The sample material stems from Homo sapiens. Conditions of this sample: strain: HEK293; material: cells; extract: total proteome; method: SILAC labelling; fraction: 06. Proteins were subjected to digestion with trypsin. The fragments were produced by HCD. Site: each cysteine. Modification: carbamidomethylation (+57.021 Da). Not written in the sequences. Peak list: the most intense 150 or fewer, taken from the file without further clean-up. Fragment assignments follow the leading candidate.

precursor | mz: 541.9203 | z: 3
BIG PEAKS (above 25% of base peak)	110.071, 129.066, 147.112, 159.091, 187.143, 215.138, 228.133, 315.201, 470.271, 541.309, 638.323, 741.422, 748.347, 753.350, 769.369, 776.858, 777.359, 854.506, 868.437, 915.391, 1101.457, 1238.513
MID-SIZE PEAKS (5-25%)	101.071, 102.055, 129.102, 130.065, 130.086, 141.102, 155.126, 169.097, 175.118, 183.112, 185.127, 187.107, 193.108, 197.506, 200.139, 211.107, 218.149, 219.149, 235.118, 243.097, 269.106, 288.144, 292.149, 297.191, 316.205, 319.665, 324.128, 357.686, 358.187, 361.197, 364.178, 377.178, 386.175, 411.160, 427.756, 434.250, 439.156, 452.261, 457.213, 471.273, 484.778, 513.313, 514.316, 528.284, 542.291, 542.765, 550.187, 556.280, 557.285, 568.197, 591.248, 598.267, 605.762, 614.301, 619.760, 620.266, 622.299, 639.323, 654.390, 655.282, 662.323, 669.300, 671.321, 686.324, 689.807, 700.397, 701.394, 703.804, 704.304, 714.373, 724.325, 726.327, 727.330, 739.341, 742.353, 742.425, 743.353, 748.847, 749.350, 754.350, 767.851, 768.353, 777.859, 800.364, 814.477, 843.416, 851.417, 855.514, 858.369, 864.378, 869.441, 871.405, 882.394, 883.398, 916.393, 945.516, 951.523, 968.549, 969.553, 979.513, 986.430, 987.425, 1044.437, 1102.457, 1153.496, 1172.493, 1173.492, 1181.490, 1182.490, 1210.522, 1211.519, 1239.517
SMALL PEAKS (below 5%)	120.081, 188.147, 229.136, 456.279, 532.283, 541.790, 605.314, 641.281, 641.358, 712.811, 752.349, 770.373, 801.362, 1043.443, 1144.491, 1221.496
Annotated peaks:
y3: 315.20
y14²⁺: 776.86
H immonium: 110.07
y14²⁺ M+1: 777.36
y7: 753.35
y13²⁺: 748.35
W immonium: 159.09
y6: 638.32
b2: 129.07
y1: 147.11
y1-H2O: 129.10
a2: 101.07
b6: 556.28
y13²⁺ M+1: 748.85
y2: 218.15
b5: 457.21
y14-H2O²⁺: 767.85
y4: 452.26
y8: 882.39
y14²⁺ M+2: 777.86
b11: 1172.49
internal-DGEH: 439.16
y1-NH3: 130.09
y2-H2O: 200.14
y4-H2O: 434.25
E immonium: 102.06
y3 M+1: 316.21
internal-GEH: 324.13
b9: 986.43
a6: 528.28
y14-H2O²⁺ M+1: 768.35
y13-H2O²⁺: 739.34
y3-H2O: 297.19
y7 M+1: 754.35
b8: 871.41
internal-GGDR: 386.18
b9 M+1: 987.43
b13²⁺: 703.80
internal-DRVW: 557.29
y6 M+1: 639.32
y13²⁺ M+2: 749.35
y8-H2O: 864.38
y8 M+1: 883.40
b11 M+1: 1173.49
y11²⁺: 662.32
y7²⁺: 377.18
y6²⁺: 319.67
b12²⁺: 655.28
b13²⁺ M+1: 704.30
b10: 1043.44
a11: 1144.49
Proposed peptide: AGGDRVWEDGEHPAK 99%
Modified residues: none | Elemental formula: C69H102N22O24 | Monoisotopic mass: 1622.7437 Da | Share of listed intensity explained: 44% | From protein: Pseudouridylate synthase 1 homolog (PUS1, Q9Y606) | Measured neutral mass: 1622.739 Da | Residues the ladder does not order: G3-D4